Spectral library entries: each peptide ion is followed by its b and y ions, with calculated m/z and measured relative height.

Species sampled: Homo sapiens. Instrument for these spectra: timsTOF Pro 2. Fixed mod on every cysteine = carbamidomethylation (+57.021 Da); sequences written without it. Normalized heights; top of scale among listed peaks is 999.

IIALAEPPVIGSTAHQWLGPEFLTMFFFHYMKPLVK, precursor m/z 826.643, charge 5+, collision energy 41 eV
227.175 = 913 b2
456.318 = 285 y4
584.413 = 361 y5
611.376 = 999 b6
655.360 = 504 y10^2
708.429 = 433 b7
728.894 = 566 y11^2
794.414 = 271 y12^2
844.938 = 495 y13^2
878.517 = 209 y7
901.480 = 143 y14^2
904.550 = 447 b9
975.014 = 657 y15^2
978.041 = 485 b19^2
1015.576 = 323 y8
1039.536 = 480 y16^2
1088.062 = 361 y17^2
1116.573 = 438 y18^2
1162.644 = 262 y9
1164.623 = 185 b22^2
1173.115 = 238 y19^2
1266.155 = 147 y20^2
1456.781 = 176 y11
1688.869 = 43 y13

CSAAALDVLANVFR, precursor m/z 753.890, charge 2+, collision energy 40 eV
319.107 = 459 b3
390.144 = 465 b4
421.256 = 428 y3
461.181 = 465 b5
535.299 = 434 y4
574.265 = 496 b6
606.336 = 534 y5
689.292 = 509 b7
719.420 = 999 y6
788.361 = 292 b8
818.488 = 521 y7
933.515 = 385 y8
972.482 = 236 b10
1046.599 = 695 y9
1117.636 = 329 y10
1188.674 = 341 y11
1259.711 = 279 y12

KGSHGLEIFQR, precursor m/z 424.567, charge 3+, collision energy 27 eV
225.627 = 518 y3^2
355.185 = 632 b7^2
450.246 = 325 y3
467.236 = 325 b5
500.272 = 788 y8^2
543.788 = 999 y9^2
549.291 = 470 b10^2
563.330 = 819 y4
572.299 = 716 y10^2
580.320 = 397 b6
692.373 = 331 y5
709.363 = 247 b7
805.457 = 235 y6
862.478 = 427 y7

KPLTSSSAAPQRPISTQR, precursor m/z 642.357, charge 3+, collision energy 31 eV
226.155 = 314 b2
339.239 = 201 b3
404.225 = 168 y3
440.287 = 270 b4
491.257 = 166 y4
527.319 = 161 b5
541.807 = 116 y9^2
577.325 = 303 y10^2
604.341 = 177 y5
612.838 = 395 b12^2
612.844 = 229 y11^2
614.351 = 203 b6
656.360 = 164 y12^2
699.876 = 500 y13^2
701.383 = 319 b7
701.394 = 286 y6
743.392 = 720 y14^2
761.423 = 175 b15^2
772.420 = 124 b8
793.916 = 726 y15^2
811.947 = 227 b16^2
843.457 = 116 b9
850.458 = 999 y16^2
875.976 = 109 b17^2
898.984 = 949 y17^2
1068.568 = 155 b11

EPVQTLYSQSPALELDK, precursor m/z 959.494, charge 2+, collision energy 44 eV
375.224 = 462 y3
454.230 = 999 b4
504.266 = 351 y4
555.277 = 564 b5
617.350 = 703 y5
668.361 = 537 b6
785.440 = 749 y7
831.425 = 953 b7
872.472 = 934 y8
1000.531 = 500 y9
1087.563 = 611 y10
1250.626 = 611 y11
1363.710 = 462 y12
1464.758 = 250 y13
1592.817 = 574 y14

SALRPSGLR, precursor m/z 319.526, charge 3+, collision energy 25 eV
345.224 = 190 y3
399.751 = 999 y7^2
432.257 = 436 y4
435.269 = 761 y8^2
529.309 = 856 y5
669.368 = 658 b7